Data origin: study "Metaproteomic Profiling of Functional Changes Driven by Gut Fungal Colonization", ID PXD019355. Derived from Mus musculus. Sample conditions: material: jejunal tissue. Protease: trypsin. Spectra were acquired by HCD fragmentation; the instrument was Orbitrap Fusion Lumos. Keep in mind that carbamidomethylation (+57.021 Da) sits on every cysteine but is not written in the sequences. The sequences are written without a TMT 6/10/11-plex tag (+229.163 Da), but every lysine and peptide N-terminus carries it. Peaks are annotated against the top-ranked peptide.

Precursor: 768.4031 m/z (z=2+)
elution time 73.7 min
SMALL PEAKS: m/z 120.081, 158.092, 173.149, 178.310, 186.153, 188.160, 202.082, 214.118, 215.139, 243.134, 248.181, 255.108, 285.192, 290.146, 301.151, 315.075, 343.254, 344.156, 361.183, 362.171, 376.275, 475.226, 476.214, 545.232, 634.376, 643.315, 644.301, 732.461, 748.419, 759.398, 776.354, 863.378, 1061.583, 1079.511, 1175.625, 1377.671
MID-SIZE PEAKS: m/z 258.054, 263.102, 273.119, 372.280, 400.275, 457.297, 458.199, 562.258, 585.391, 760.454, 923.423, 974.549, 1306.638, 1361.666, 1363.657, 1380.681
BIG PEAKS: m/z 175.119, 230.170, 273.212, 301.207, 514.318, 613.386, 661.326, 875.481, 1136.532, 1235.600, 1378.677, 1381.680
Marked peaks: 661.326 y6, 875.481 b7, 230.170 intact tag, 301.207 b1, 175.119 y1, 613.386 b5, 273.212 a1, 1136.532 y11, 514.318 b4, 1235.600 y12, 400.275 b2, 585.391 a5, 372.280 a2, 273.119 y2-NH3, 457.297 b3, 458.199 y4-NH3, 263.102 internal FD, 760.454 b6, 562.258 y5, 923.423 y8, 974.549 b8, 1079.511 y10, 158.092 y1-NH3, 643.315 y6-H2O, 361.183 y3, 776.354 y7, 759.398 p-H2O^2, 475.226 y4, 545.232 y5-NH3, 214.118 internal VGG, 202.082 internal SN, 344.156 y3-NH3, 120.081 imm(F), 1061.583 b9, 290.146 y2, 362.171 internal VFD, 644.301 y6-NH3, 732.461 a6, 1175.625 b10, 301.151 internal VSN
What it could be:
#1 AVGGVFDVSNADR 99%
PTMs: only the fixed ones
Precursor mass error: -1.7 ppm
Explained intensity: 78%
Bonds covered: 12 of 12
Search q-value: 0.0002
From protein: Creatine kinase B-type (Ckb, Q04447)
Residues: 329-341
Observed mass: 1534.792 Da
Specificity: one end was not made by the enzyme